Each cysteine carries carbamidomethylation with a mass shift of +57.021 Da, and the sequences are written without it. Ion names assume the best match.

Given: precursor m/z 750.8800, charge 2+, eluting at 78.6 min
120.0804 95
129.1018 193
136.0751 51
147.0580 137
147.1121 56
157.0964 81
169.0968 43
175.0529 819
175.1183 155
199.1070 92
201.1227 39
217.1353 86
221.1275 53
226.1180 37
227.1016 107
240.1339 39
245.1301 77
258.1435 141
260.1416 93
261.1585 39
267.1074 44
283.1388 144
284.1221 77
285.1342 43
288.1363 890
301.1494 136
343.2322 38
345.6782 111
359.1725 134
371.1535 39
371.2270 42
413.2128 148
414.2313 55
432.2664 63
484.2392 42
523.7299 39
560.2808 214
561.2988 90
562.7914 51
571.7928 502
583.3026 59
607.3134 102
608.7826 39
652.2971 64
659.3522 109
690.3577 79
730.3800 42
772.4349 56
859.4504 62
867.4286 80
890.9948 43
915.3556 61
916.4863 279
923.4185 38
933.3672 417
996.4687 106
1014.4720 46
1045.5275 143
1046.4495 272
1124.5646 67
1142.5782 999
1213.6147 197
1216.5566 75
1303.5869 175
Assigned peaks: y1 +K (147.11), y3 +HE (413.21), y4 +F (560.28), y5 +V (659.35), y6 +L (772.43), y8 +GS (916.49), y9 +E (1045.53), y10 +P (1142.58), y10²⁺ (571.79), y11 +A (1213.61), y11²⁺ (607.31), b1 +[Carbamyl]-M (175.05), b2 +I (288.14), b3 +A (359.17), y1-H2O (129.10), y2-H2O (258.14), y10-H2O (1124.56), y10-H2O²⁺ (562.79), a1 (147.06), a2 (260.14), internal AP (169.10), internal PE-CO (199.11), internal SL (201.12), internal PE (227.10), internal HE (267.11), internal PEG (284.12), internal FH (285.13), internal PEGS (371.15), internal PEGSL (484.24), internal PEGSLV (583.30), imm F (120.08)
Call: [Carbamyl]-MIAPEGSLVFHEK [almost certain, 99%]
Formula: C67H105N17O20S
Theoretical neutral mass: 1499.7443 Da
Mass error: +0.8 ppm
Backbone bonds with an ion: 10 of 12
From protein: Phosphatidylinositol transfer protein beta isoform (PITPNB, P48739)
Location: 74-86
Organism: Homo sapiens

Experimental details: This sample is of Homo sapiens origin. Conditions of this sample: run type: fraction series; strain: HEK293; material: cells; dose: 1 mg peptide; fraction: 02. Digestion protease: trypsin. Fragmentation was done with HCD.